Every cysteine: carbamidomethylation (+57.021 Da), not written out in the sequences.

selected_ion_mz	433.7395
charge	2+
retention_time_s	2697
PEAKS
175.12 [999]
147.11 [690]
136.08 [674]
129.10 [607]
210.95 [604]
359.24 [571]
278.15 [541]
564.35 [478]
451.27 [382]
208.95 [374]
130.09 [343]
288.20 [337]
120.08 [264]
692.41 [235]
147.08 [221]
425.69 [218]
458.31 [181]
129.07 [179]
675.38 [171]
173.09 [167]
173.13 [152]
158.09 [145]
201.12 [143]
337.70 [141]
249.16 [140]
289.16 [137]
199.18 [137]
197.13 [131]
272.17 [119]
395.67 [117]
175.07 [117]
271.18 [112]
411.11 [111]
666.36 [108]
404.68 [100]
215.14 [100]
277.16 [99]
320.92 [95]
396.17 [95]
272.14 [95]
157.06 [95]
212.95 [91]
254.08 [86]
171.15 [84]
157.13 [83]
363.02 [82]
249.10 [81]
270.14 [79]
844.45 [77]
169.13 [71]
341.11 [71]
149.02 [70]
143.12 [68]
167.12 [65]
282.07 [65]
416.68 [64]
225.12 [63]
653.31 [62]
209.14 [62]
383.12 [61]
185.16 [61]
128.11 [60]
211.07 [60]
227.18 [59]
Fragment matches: 175.12 y1, 288.20 y2, 451.27 y3, 564.35 y4, 692.41 y5, 175.07 b2, 158.09 y1-17, 271.18 y2-17, 675.38 y5-17, 157.06 b2-18, 147.08 a2, 136.08 imm(Y)
What it could be:
* SSQLYLR	very strong
Formula: C38H63N11O12
Mass error: -1.5 ppm
Matched intensity: 32%
Bond coverage: 5 of 6
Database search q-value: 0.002
Protein: Serine/threonine-protein kinase 35 (STK35, Q8TDR2)
Protein positions: 284-290
Taxon: Homo sapiens
Neutral mass: 865.464 Da

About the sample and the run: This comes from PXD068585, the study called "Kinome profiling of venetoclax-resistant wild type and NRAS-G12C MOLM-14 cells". The sample comes from Homo sapiens. The sample: strain: MOLM-14; material: cells; genotype: NRAS G12C; extract: multiplexed kinase inhibitor bead enrichment. Digested with trypsin. Peptides were fragmented with HCD and the spectra were recorded on Q Exactive HF.